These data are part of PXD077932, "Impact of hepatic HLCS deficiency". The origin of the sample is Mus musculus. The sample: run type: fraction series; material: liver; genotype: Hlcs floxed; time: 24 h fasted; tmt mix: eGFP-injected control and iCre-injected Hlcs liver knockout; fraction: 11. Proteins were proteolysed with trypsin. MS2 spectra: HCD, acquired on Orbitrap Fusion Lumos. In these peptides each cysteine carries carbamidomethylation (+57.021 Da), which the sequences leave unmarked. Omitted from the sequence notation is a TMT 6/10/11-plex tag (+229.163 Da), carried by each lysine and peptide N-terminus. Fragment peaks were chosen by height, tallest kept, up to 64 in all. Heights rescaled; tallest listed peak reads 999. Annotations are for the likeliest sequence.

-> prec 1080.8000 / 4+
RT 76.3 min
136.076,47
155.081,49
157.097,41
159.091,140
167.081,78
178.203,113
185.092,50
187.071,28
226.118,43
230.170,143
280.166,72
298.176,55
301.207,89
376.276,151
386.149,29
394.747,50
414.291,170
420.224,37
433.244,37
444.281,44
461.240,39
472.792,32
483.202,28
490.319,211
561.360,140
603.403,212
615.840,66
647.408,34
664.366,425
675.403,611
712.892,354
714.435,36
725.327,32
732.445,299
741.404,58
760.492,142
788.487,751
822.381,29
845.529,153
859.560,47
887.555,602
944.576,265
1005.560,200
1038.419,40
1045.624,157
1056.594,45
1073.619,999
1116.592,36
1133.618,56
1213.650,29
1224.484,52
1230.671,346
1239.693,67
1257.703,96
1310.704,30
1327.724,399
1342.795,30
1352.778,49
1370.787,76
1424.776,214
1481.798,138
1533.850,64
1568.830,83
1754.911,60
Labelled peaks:
376.276 y1
490.319 y2
603.403 y3
732.445 y4
845.529 y5
1005.560 y6
1133.618 y7
1230.671 y8
615.840 y8²⁺
1327.724 y9
664.366 y9²⁺
1424.776 y10
712.892 y10²⁺
1481.798 y11
741.404 y11²⁺
1568.830 y12
1754.911 y13
301.207 b1
414.291 b2
561.360 b3
675.403 b4
788.487 b5
887.555 b6
944.576 b7
1073.619 b8
1257.703 b10
1370.787 b11
1533.850 b12
714.435 y4-H2O
1116.592 y7-NH3
1213.650 y8-NH3
1310.704 y9-NH3
1056.594 b8-NH3
1239.693 b10-H2O
1352.778 b11-H2O
647.408 a4
760.492 a5
859.560 a6
1045.624 a8
1342.795 a11
155.081 int(GP)
157.097 int(VG)
167.081 int(PS-H2O)
185.092 int(PS)
187.071 int(GE)
226.118 int(PQ)
280.166 int(PSL-H2O)
298.176 int(PSL)
386.149 int(PQC)
420.224 int(PPPQ)
461.240 int(PSLY)
483.202 int(PPQC)
725.327 int(PPQCIE)
136.076 imm(Y)
159.091 imm(W)
230.170 whole tag
Potential peptides: {"ALFNLVGEPSLYCTSNDGEIGVWSGPPPQCIELNK": "99%"}
Modifications: only the fixed ones | Calculated mass: 4319.1648 Da | Mass error: +1.4 ppm | Source protein: Complement component receptor 1-like protein (Cr1l, Q64735) | Taxon: Mus musculus | Observed mass: 4319.171 Da | Stretches of unproven order: P9-S10, C13-V22